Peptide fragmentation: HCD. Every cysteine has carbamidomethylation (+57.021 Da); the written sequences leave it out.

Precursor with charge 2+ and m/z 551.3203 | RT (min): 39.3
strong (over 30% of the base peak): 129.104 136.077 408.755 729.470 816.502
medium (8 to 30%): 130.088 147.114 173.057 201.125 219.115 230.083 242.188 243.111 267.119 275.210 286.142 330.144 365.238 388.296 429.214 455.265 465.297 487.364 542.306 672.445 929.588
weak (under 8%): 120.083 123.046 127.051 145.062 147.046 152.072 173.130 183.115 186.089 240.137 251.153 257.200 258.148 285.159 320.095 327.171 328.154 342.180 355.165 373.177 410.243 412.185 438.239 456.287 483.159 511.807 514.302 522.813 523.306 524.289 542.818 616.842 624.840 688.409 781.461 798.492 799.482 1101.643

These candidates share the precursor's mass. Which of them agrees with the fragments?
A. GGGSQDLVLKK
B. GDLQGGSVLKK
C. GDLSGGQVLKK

Answer: C, GDLSGGQVLKK. Matched b and y ions per candidate: 5 for A, 11 for B and 15 for C.

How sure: secure, 99%
Annotated peaks:
y1	147.114
y2	275.210
y3	388.296
y4	487.364
y6	672.445
y7	729.470
y7(2+)	365.238
y8	816.502
y8(2+)	408.755
y9	929.588
y9(2+)	465.297
y10(2+)	522.813
b2	173.057
b3	286.142
b4	373.177
y1-H2O	129.104
y1-NH3	130.088
y2-H2O	257.200
y8-H2O	798.492
y8-NH3	799.482
y9-H2O(2+)	456.287
y10-NH3(2+)	514.302
b4-H2O	355.165
b5-H2O	412.185
a2	145.062
a3	258.148
precursor	1101.643
internal-LS-CO	173.130
internal-LS-H2O	183.115
internal-GQ	186.089
internal-LS	201.125
internal-LK	242.188
internal-GGQ	243.111
internal-GQV	285.159
internal-SGGQ	330.144
internal-GGQV	342.180